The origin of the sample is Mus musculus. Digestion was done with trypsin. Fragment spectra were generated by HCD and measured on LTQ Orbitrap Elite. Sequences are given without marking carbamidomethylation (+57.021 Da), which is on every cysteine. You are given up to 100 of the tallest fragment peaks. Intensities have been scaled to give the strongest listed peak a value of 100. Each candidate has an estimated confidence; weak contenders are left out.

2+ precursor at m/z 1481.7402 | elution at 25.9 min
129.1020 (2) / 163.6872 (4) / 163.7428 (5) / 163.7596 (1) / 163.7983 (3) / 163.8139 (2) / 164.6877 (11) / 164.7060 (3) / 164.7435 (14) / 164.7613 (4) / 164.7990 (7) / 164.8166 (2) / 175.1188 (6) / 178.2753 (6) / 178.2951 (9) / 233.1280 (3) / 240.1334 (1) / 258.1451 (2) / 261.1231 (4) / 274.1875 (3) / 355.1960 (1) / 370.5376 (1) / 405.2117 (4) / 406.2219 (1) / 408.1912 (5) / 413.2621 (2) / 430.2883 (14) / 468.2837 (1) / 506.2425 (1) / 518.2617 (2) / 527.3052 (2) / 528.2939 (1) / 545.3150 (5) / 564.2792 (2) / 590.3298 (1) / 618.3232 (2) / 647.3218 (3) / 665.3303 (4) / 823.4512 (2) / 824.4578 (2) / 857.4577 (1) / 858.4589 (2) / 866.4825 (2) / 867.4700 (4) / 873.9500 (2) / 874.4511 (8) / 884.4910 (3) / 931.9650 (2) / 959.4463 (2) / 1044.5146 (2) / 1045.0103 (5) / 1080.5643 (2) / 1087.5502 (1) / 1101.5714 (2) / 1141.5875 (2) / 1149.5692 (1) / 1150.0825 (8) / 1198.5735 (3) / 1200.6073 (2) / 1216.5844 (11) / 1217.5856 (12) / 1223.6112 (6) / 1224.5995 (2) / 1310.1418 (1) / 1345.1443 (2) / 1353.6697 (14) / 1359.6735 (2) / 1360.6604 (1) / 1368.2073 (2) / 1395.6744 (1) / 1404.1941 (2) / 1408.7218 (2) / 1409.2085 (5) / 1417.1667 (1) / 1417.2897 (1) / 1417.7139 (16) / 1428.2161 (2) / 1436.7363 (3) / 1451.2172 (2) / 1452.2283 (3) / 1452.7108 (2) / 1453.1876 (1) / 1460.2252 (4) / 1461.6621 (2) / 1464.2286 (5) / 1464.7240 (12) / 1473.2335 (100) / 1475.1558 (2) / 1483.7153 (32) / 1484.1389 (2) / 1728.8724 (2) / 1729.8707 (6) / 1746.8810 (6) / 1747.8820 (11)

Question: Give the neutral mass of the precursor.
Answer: 2961.466 Da = 2 × (m/z − 1.00728).

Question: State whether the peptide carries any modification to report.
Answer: None to report.

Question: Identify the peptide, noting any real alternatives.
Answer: EKPYFPIPEDCTFIQNVPLEDRVR
Estimated confidence: confident, 99%
Lower-ranked matches: n/a

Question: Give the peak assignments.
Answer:
ion	m/z
y1	175.12
y2	274.19
y3	430.29
y4	545.32
y7	884.49
y14	1746.88
y14++	873.95
y17++	1044.51
y19++	1149.57
b2	258.15
b3	355.20
b4	518.26
b5	665.33
b9	1101.57
b10	1216.58
b22++	1345.14
y3-NH3	413.26
y4-H2O	527.31
y4-NH3	528.29
y7-H2O	866.48
y7-NH3	867.47
y9-NH3	1080.56
y14-H2O	1728.87
y14-NH3	1729.87
y23-NH3++	1408.72
b2-H2O	240.13
b5-H2O	647.32
b7-H2O	857.46
b10-H2O	1198.57
precursor-NH3++	1473.23
int. PY-CO	233.13
int. PY	261.12
int. PYF	408.19
y17++ 13C	1045.01
b10 13C	1217.59
y14 13C	1747.88

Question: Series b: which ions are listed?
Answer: b2, b3, b4, b5, b9, b10 and b22.

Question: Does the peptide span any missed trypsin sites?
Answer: After R22; 1 in total.